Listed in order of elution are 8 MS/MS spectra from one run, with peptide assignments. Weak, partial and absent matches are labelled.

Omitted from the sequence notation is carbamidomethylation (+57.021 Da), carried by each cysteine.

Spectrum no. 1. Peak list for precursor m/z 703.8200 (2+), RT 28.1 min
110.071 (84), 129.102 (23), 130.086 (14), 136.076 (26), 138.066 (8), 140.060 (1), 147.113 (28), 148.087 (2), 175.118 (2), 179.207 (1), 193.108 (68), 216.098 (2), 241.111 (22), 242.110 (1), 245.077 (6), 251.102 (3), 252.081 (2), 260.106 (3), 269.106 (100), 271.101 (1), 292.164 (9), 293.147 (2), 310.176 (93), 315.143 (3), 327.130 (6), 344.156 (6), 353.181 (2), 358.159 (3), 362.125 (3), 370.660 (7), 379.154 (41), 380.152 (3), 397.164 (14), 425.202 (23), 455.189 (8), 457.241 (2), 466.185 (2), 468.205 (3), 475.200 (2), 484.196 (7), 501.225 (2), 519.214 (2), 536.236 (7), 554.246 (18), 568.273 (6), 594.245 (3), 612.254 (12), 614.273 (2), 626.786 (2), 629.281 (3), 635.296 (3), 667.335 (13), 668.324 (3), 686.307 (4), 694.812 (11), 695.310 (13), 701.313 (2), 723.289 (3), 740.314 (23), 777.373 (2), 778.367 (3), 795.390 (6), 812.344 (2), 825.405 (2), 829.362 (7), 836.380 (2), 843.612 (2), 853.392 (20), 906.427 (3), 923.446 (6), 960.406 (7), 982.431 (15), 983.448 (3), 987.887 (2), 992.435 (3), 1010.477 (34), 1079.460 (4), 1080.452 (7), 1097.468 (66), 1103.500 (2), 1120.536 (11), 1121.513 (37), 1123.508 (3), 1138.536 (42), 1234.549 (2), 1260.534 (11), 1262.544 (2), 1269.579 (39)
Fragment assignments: 147.11 y1, 310.18 y2, 425.20 y3, 554.25 y4, 667.34 y5, 795.39 y6, 923.45 y7, 1010.48 y8, 1138.54 y9, 1269.58 y10, 635.30 y10²⁺, 269.11 b2, 397.16 b3, 484.20 b4, 612.25 b5, 740.31 b6, 370.66 b6²⁺, 853.39 b7, 982.43 b8, 1097.47 b9, 1260.53 b10, 129.10 y1-H2O, 130.09 y1-NH3, 292.16 y2-H2O, 293.15 y2-NH3, 536.24 y4-H2O, 777.37 y6-H2O, 778.37 y6-NH3, 906.43 y7-NH3, 1120.54 y9-H2O, 1121.51 y9-NH3, 626.79 y10-NH3²⁺, 379.15 b3-H2O, 466.19 b4-H2O, 594.25 b5-H2O, 723.29 b6-NH3, 836.38 b7-NH3, 1079.46 b9-H2O, 1080.45 b9-NH3, 241.11 a2, 825.41 a7, 694.81 p-H2O²⁺, 695.31 p-NH3²⁺, 216.10 int QS, 245.08 int EN[Deamidated], 260.11 int MQ, 344.16 int QSQ, 358.16 int LEN[Deamidated], 457.24 int SQQL, 110.07 H immonium, 136.08 Y immonium
Top candidate: HMQSQQLEN[Deamidated]YK
Confidence: confident, 99%
Lower-ranked matches: none

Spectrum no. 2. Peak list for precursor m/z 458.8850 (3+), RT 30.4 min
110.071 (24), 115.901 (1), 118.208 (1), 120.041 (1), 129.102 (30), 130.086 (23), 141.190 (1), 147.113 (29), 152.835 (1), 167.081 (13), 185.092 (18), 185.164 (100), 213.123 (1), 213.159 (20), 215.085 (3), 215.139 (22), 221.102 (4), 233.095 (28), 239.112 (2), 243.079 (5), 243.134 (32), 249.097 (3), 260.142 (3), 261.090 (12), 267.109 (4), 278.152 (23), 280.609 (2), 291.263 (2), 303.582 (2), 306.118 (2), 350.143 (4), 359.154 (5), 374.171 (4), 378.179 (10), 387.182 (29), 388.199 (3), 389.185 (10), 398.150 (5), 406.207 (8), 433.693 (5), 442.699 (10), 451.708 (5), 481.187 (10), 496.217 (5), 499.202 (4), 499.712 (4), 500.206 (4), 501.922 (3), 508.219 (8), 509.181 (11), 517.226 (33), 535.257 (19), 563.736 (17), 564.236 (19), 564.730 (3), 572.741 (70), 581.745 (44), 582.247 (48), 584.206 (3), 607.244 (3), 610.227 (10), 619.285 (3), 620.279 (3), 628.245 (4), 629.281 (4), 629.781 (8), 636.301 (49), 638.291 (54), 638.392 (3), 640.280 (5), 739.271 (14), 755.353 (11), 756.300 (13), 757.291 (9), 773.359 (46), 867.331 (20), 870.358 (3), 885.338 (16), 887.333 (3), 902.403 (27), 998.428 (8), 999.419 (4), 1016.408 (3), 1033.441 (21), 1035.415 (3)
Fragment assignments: 147.11 y1, 278.15 y2, 406.21 y3, 535.26 y4, 636.30 y5, 773.36 y6, 387.18 y6²⁺, 902.40 y7, 451.71 y7²⁺, 1033.44 y8, 517.23 y8²⁺, 581.75 y9²⁺, 638.29 y10²⁺, 213.16 b2, 129.10 y1-H2O, 130.09 y1-NH3, 260.14 y2-H2O, 388.20 y3-H2O, 389.19 y3-NH3, 755.35 y6-H2O, 378.18 y6-H2O²⁺, 442.70 y7-H2O²⁺, 1016.41 y8-NH3, 508.22 y8-H2O²⁺, 572.74 y9-H2O²⁺, 629.28 y10-H2O²⁺, 629.78 y10-NH3²⁺, 185.16 a2, 215.14 int LE-CO, 221.10 int HT-H2O, 233.10 int EM-CO, 239.11 int HT, 243.08 int EM-H2O, 243.13 int LE, 249.10 int EH-H2O, 261.09 int EM, 267.11 int EH, 359.15 int TQ[Deamidated]Q, 374.17 int LEM, 398.15 int MEH, 496.22 int HTQ[Deamidated]Q, 110.07 H immonium, 582.25 y9²⁺ iso1
Top candidate: VLEMEHTQ[Deamidated]QMK
Confidence: confident, 98%
Lower-ranked matches: none

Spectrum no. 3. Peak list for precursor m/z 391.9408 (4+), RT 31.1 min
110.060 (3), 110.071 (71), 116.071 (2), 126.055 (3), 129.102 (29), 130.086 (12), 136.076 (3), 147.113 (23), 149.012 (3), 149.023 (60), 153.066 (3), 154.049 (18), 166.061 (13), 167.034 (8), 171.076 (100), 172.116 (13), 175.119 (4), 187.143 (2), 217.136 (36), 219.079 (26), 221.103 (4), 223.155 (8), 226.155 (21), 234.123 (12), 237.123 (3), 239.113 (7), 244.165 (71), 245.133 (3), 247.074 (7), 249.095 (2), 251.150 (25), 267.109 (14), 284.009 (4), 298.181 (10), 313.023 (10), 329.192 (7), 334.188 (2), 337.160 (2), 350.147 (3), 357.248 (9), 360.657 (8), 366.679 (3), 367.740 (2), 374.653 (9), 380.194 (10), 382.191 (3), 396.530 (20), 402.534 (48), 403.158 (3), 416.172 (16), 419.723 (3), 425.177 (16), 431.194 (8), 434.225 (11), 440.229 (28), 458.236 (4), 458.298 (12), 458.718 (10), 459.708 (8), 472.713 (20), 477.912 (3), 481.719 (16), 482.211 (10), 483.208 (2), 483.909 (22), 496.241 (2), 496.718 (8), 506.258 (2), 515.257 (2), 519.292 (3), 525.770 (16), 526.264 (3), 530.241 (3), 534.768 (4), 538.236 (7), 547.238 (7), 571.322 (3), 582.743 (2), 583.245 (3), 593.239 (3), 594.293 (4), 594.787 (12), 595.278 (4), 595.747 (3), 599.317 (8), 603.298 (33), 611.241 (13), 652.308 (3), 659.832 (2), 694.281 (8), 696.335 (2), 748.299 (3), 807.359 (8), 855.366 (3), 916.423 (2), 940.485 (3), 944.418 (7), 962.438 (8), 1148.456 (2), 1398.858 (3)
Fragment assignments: 147.11 y1, 244.17 y2, 357.25 y3, 458.30 y4, 298.18 y5²⁺, 419.72 y7²⁺, 534.77 y9²⁺, 603.30 y10²⁺, 402.53 y10³⁺, 440.23 y11³⁺, 483.91 y12³⁺, 247.07 b2, 129.10 y1-H2O, 130.09 y1-NH3, 226.16 y2-H2O, 594.29 y10-H2O²⁺, 594.79 y10-NH3²⁺, 595.75 b10-H2O²⁺, 219.08 a2, 380.19 int IHE, 382.19 int MIH, 110.07 H immonium
Top candidate: N[Deamidated]MIHETNEHTLPK
Confidence: confident, 99%
Lower-ranked matches: none

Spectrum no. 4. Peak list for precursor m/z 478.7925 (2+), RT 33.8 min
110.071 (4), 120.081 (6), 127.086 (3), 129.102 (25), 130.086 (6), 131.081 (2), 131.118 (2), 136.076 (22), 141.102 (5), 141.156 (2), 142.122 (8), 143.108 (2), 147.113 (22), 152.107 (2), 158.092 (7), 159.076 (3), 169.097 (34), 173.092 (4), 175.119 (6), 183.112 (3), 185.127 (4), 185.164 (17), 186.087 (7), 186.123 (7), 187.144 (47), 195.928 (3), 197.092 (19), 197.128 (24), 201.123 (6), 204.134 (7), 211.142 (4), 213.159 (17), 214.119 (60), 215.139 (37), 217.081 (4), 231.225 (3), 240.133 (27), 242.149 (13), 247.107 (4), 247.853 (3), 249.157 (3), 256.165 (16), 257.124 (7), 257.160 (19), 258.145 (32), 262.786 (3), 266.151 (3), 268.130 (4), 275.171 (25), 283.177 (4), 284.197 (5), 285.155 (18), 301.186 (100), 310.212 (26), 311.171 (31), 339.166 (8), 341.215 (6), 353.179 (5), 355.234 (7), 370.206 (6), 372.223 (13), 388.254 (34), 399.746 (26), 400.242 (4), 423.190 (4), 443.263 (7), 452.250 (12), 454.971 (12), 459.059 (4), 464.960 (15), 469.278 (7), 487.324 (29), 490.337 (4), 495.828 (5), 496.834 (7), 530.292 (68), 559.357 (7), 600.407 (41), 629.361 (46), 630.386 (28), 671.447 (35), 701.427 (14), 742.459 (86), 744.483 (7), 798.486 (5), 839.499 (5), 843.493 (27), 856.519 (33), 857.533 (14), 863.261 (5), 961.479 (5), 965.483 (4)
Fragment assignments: 147.11 y1, 275.17 y2, 388.25 y3, 487.32 y4, 600.41 y5, 671.45 y6, 856.52 y8, 214.12 b2, 285.16 b3, 469.28 b5, 129.10 y1-H2O, 130.09 y1-NH3, 258.15 y2-NH3, 839.50 y8-NH3, 197.09 b2-NH3, 268.13 b3-NH3, 339.17 b4-NH3, 452.25 b5-NH3, 186.12 a2, 257.16 a3, 256.17 int AAL, 257.12 int NAA, 284.20 int ALV, 341.22 int VIQ, 355.23 int AALV, 370.21 int NAAL
Top candidate: VNAALVIQK isolated at M+1
Confidence: probable, 90%
Lower-ranked matches: none
Likely interfering peptide: ITLVSAAPGK (2+), giving 204.13 y2, 215.14 b2, 301.19 y3, 372.22 y4, 443.26 y5, 530.29 y6, 629.36 y7, 843.49 y9

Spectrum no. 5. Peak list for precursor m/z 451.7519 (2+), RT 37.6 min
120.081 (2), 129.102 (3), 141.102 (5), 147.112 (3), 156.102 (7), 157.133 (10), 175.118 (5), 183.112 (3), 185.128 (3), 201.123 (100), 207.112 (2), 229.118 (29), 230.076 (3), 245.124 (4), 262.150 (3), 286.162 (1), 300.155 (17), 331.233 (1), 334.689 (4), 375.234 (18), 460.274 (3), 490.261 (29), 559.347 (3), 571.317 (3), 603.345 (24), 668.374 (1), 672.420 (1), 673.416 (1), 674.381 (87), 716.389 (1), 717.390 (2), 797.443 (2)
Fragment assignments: 175.12 y1, 262.15 y2, 375.23 y3, 490.26 y4, 603.35 y5, 674.38 y6, 229.12 b2, 300.16 b3, 245.12 y2-NH3, 201.12 a2, 157.13 int IA-CO, 185.13 int IA
Top candidate: DIAIN[Deamidated]ISR
Confidence: confident, 99%
Lower-ranked matches: none

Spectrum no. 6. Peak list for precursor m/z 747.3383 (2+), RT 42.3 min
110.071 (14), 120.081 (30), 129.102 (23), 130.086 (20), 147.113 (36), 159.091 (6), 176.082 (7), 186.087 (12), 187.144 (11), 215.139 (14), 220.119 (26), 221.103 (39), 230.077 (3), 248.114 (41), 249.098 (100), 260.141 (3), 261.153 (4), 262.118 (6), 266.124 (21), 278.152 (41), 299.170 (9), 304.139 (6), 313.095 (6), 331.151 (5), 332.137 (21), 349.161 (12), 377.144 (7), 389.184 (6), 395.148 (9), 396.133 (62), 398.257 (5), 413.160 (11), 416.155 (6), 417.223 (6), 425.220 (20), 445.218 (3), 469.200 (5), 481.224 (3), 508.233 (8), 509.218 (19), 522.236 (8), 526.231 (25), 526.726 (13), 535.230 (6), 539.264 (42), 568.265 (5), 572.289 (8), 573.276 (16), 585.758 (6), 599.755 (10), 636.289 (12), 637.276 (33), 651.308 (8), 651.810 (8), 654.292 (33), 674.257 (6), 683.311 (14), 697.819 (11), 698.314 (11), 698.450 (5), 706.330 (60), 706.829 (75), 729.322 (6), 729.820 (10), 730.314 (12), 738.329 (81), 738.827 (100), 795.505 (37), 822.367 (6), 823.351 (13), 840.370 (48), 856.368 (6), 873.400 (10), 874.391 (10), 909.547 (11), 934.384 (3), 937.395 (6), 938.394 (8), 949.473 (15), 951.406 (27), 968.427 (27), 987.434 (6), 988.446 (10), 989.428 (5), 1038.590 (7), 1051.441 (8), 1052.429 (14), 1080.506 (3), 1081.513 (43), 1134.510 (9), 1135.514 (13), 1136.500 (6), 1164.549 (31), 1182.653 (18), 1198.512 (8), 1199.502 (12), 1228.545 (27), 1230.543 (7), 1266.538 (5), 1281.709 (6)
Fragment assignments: 147.11 y1, 278.15 y2, 425.22 y3, 539.26 y4, 968.43 y7, 1081.51 y8, 1228.55 y9, 683.31 y10²⁺, 266.12 b2, 413.16 b3, 535.23 b8²⁺, 129.10 y1-H2O, 130.09 y1-NH3, 260.14 y2-H2O, 522.24 y4-NH3, 951.41 y7-NH3, 1164.55 y9-CH4SO, 651.31 y10-CH4SO²⁺, 248.11 b2-H2O, 249.10 b2-NH3, 349.16 b3-CH4SO, 395.15 b3-H2O, 396.13 b3-NH3, 508.23 b4-H2O, 509.22 b4-NH3, 636.29 b5-H2O, 637.28 b5-NH3, 822.37 b6-H2O, 823.35 b6-NH3, 937.40 b7-H2O, 469.20 b7-H2O²⁺, 1051.44 b8-H2O, 1052.43 b8-NH3, 1198.51 b9-H2O, 1199.50 b9-NH3, 599.76 b9-H2O²⁺, 738.33 p-H2O²⁺, 738.83 p-NH3²⁺, 230.08 int DN, 262.12 int NF, 377.14 int DNF, 389.18 int M[Oxidation]LQ, 416.16 int WDN, 110.07 H immonium, 120.08 F immonium, 159.09 W immonium, 651.81 y10-CH4SO²⁺ iso1
Top candidate: QHM[Oxidation]LQWDNFMK
Confidence: confident, 99%
Lower-ranked matches: none

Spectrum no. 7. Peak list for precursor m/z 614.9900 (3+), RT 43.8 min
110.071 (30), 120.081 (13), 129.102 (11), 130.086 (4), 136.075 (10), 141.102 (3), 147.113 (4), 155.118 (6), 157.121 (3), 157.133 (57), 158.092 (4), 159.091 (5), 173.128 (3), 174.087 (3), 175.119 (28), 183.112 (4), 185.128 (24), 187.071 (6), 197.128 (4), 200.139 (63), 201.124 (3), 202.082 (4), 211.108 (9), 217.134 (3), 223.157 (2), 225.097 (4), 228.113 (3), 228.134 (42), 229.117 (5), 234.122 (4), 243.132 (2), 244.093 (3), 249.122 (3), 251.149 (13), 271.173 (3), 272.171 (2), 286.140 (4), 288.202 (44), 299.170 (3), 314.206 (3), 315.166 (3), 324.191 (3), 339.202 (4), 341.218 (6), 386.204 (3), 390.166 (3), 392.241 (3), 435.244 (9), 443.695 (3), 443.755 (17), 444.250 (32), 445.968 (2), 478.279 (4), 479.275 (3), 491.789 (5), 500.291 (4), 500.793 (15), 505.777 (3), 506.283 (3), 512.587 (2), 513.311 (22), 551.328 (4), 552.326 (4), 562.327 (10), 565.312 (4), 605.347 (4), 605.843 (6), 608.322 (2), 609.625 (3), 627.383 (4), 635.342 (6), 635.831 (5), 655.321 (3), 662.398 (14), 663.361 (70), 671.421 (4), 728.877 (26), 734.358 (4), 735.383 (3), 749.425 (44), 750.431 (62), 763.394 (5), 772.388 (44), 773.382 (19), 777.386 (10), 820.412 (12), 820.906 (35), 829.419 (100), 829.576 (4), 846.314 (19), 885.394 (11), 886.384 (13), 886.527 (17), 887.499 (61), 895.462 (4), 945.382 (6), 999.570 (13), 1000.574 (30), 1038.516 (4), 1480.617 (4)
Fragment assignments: 175.12 y1, 288.20 y2, 627.38 y5, 392.24 y6²⁺, 513.31 y8²⁺, 663.36 y11²⁺, 728.88 y12²⁺, 772.39 y13²⁺, 829.42 y14²⁺, 185.13 b2, 299.17 b3, 386.20 b4, 158.09 y1-NH3, 763.39 y13-H2O²⁺, 820.41 y14-H2O²⁺, 820.91 y14-NH3²⁺, 157.13 a2, 271.17 a3, 315.17 int LNS
Top candidate: ALNSMGQDLERPLELR isolated at M+1
Confidence: probable, 90%
Lower-ranked matches: none

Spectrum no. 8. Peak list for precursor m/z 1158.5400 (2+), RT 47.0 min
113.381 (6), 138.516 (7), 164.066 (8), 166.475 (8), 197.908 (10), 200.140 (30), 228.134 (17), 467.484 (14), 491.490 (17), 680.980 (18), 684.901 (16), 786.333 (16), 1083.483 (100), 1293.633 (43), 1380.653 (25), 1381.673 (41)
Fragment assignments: 786.33 y6, 1083.48 y9, 1293.63 y11, 1380.65 y12, 228.13 b2, 200.14 a2
Top candidate: NILDSDNYSPIPVTSEEMYK isolated at M+1
Confidence: likely, 75%
Lower-ranked matches: NILDSDN[Deamidated]YSPIPVTSEEMYK - unlikely, 10%

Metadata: Source organism: Homo sapiens. The protease here was trypsin. Fragmentation was done with HCD.